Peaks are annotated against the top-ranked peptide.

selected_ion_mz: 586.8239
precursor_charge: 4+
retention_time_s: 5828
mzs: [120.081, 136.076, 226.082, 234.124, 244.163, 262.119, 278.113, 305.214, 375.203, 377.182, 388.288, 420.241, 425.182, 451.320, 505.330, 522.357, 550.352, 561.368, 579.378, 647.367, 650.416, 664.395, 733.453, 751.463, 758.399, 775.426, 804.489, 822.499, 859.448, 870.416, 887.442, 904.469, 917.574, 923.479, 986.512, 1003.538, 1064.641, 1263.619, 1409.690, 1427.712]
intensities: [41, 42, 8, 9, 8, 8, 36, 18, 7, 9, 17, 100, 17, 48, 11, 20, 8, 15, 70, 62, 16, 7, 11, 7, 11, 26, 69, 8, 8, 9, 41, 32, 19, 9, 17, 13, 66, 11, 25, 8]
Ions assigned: none made
Proposed sequence: not identified

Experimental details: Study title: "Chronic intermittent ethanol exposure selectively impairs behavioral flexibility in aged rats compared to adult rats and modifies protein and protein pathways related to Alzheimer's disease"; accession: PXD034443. Source organism: Rattus norvegicus. Conditions of this sample: material: hippocampus; time: aged (70 weeks old at start); tmt mix: ethanol gavage and water gavage rats; fraction: 11. Protein digestion was performed with trypsin. Which instrument? Q Exactive HF.